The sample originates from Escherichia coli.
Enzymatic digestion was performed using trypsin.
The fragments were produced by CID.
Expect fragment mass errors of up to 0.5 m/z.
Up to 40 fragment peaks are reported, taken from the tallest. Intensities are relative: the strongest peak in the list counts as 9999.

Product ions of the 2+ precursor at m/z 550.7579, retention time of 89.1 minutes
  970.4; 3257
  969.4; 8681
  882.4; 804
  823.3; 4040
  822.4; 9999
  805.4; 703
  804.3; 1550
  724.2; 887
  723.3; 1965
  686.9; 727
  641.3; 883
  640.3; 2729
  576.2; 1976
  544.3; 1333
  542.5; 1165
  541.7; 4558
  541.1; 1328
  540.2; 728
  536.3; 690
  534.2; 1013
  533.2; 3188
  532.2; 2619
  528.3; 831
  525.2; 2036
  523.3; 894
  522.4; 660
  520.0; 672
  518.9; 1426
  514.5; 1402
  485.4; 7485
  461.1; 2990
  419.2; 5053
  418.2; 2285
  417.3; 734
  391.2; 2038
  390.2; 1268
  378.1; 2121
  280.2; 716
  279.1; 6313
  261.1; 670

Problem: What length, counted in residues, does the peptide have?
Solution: 11 residues in total.

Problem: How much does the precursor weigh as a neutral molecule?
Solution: The calculation (m/z − 1.00728) × 2 returns 1099.501 Da.

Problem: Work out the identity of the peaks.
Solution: 279.1 y2; 378.1 y3; 525.2 y4; 640.3 y5; 882.4 y9; 390.2 b5; 461.1 b6; 576.2 b7; 723.3 b8; 822.4 b9; 969.4 b10; 261.1 y2-H2O; 804.3 b9-H2O; 541.7 prec-H2O++; 641.3 y5 isotope; 724.2 b8 isotope; 823.3 b9 isotope; 970.4 b10 isotope

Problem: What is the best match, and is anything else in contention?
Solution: {"AFGGGADFVM(ox)L": "secure"}

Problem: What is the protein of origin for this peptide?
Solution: GMP reductase (guaC, Q8X984), residues 231 to 241.